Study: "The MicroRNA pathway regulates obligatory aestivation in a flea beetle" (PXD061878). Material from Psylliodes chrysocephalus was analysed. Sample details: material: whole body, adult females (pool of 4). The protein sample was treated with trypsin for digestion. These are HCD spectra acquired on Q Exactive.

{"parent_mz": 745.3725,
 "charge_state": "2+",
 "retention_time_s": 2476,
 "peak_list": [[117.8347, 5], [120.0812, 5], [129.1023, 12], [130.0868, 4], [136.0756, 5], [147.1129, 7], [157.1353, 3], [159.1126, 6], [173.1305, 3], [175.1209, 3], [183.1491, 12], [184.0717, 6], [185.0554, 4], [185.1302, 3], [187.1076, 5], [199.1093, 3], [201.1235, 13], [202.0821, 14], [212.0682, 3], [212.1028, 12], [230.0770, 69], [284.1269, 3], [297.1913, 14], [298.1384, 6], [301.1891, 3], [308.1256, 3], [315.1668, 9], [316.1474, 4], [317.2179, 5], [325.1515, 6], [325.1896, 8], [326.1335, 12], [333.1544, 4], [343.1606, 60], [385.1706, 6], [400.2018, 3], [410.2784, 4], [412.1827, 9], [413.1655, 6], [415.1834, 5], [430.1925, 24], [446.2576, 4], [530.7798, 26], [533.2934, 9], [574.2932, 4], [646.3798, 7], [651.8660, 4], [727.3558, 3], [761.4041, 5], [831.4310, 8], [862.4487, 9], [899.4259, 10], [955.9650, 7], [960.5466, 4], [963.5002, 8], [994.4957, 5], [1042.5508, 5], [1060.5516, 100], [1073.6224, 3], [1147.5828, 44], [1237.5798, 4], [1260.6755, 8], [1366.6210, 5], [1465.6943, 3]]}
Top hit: NDLSPTTDLSEGLK
Match probability: 99%
Modifications: none
Chemical formula: C62H104N16O26
Calculated mass: 1488.7308 Da
Matched intensity: 74%
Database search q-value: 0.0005
From protein: NAD(P)-binding domain-containing protein (PSYICH_LOCUS10499, A0A9P0D0A7)
Protein positions: 77-90
Protein's organism: Psylliodes chrysocephalus
Stretches of unproven order: N1-D2, G12-L13
What each peak is: {"y1 +K": 147.1129, "y3 +GL": 317.2179, "y4 +E": 446.2576, "y5 +S": 533.2934, "y6 +L": 646.3798, "y7 +D": 761.4041, "y8 +T": 862.4487, "y9 +T": 963.5002, "y10 +P": 1060.5516, "y10²⁺": 530.7798, "y11 +S": 1147.5828, "y11²⁺": 574.2932, "y12 +L": 1260.6755, "b2 +ND": 230.0770, "b3 +L": 343.1606, "b4 +S": 430.1925, "y1-H2O": 129.1023, "y1-NH3": 130.0868, "y10-H2O": 1042.5508, "b2-H2O": 212.0682, "b3-H2O": 325.1515, "b3-NH3": 326.1335, "b4-H2O": 412.1827, "b4-NH3": 413.1655, "a2": 202.0821, "a3": 315.1668, "internal PT": 199.1093, "internal LS": 201.1235, "internal DLS-H2O": 298.1384, "internal DLS": 316.1474, "internal PTTD": 415.1834}
Apparently also in the isolation window: GGPIIGFQVENEYGSTERPGK (3+), giving b3 212.1028, y3 301.1891, b4 325.1896, y8 831.4310, y9 994.4957, y11 1237.5798, y12 1366.6210, y13 1465.6943